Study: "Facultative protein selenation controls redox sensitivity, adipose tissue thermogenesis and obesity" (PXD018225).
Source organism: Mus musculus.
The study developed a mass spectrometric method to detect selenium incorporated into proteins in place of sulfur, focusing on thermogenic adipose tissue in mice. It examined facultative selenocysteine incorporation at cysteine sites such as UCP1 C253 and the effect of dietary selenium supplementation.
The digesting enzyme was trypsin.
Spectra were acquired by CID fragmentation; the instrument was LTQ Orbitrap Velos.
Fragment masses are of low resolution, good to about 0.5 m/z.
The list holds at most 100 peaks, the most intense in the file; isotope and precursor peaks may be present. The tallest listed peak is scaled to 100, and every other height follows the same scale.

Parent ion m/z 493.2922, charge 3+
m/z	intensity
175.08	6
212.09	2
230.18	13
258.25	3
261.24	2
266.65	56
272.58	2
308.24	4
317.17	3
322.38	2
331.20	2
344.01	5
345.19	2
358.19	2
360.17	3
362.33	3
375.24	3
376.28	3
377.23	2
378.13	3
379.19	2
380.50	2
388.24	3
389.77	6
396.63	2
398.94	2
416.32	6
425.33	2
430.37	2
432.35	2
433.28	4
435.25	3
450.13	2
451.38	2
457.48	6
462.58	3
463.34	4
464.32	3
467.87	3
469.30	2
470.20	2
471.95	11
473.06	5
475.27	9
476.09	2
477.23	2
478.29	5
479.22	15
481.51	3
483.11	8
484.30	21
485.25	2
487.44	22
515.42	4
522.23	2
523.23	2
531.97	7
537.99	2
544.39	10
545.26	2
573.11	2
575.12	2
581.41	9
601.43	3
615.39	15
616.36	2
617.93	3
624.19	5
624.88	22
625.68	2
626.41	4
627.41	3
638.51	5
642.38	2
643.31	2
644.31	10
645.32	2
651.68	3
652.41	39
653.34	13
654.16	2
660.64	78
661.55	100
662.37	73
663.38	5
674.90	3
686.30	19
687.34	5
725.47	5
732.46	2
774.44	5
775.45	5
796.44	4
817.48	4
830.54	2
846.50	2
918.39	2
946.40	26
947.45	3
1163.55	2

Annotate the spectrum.
175.08: y1 | 266.65: y2 2+ | 661.55: y3 | 432.35: y5 2+ | 467.87: y6 2+ | 531.97: y7 2+ | 581.41: y8 2+ | 317.17: b1 | 416.32: b2 | 544.39: b3 | 615.39: b4 | 686.30: b5 | 817.48: b6 | 946.40: b7 | 652.41: b8 2+ | 644.31: y3-NH3 | 487.44: precursor-H2O 3+ | 545.26: b3 isotope | 616.36: b4 isotope | 645.32: y3-NH3 isotope | 687.34: b5 isotope | 947.45: b7 isotope

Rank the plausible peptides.
(+229.16)-SVQAAMEK(+229.16)R (confidence 99%)